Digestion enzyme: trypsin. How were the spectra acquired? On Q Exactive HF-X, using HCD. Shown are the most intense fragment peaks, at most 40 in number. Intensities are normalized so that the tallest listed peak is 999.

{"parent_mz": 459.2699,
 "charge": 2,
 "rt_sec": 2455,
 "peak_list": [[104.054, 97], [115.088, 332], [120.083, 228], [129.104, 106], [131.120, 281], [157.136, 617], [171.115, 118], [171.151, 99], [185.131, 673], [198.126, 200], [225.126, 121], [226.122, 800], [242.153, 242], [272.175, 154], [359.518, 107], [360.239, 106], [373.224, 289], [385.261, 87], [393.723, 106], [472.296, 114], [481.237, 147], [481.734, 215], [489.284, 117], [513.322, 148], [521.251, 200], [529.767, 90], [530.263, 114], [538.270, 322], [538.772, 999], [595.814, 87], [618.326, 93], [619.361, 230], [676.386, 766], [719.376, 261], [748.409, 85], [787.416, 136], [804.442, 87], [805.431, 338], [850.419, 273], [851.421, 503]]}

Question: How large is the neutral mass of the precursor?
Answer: 916.525 Da [(m/z − 1.00728) × 2].

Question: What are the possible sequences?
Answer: LQYQLPR 0.99

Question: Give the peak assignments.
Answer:
* 225.126 = b2-NH3
* 242.153 = b2
* 272.175 = y2
* 385.261 = y3
* 513.322 = y4
* 676.386 = y5
* 787.416 = y6-NH3
* 804.442 = y6
Further peaks fit a co-eluting peptide: LAIPQMTEEGRK [z=3] - b2 185.131, y3 360.239, y4 489.284, y5 618.326, y6 719.376, y7 850.419